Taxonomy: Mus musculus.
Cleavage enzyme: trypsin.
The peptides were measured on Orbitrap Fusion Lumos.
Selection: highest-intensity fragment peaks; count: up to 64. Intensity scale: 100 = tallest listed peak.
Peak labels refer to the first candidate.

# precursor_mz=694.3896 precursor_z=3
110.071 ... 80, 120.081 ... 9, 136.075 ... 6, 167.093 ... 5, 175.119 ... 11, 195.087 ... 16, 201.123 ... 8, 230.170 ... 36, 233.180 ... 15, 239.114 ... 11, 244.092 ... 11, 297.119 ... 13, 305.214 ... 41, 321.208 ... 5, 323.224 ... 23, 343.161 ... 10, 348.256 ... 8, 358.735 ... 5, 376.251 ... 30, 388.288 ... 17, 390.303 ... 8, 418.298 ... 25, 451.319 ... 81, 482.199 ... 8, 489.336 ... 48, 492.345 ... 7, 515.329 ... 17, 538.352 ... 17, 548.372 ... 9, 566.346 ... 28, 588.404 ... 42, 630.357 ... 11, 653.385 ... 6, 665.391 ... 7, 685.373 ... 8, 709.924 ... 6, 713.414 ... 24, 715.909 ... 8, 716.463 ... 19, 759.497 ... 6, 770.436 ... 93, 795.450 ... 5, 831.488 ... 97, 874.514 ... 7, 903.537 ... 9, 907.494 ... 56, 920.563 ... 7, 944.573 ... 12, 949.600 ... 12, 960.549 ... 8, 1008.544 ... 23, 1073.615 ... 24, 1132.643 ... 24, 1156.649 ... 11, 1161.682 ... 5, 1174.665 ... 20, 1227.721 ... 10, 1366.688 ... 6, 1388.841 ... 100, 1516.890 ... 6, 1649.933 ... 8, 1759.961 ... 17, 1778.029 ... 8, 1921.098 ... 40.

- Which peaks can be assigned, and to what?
  y(1) +K(+304.21)	451.319
y(2) +D	566.346
y(3) +F	713.414
y(4) +G	770.436
y(5) +H	907.494
y(6) +T	1008.544
b(1) +(+304.21)-A	376.251
b(2) +L	489.336
b(3) +V	588.404
b(4) +Q	716.463
b(5) +D	831.488
b(6) +L	944.573
b(7) +E	1073.615
b(8) +T	1174.665
b(8)-H2O	1156.649
a(1)	348.256
internal-HG-CO	167.093
internal-HG	195.087
internal-TH	239.114
internal-QD	244.092
internal-VQD	343.161
Imm-H	110.071
Imm-F	120.081
tag ion	305.214

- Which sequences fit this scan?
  {"(+304.21)-ALVQDLETHGFDK(+304.21)": "99%"}

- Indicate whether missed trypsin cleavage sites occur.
  There are none.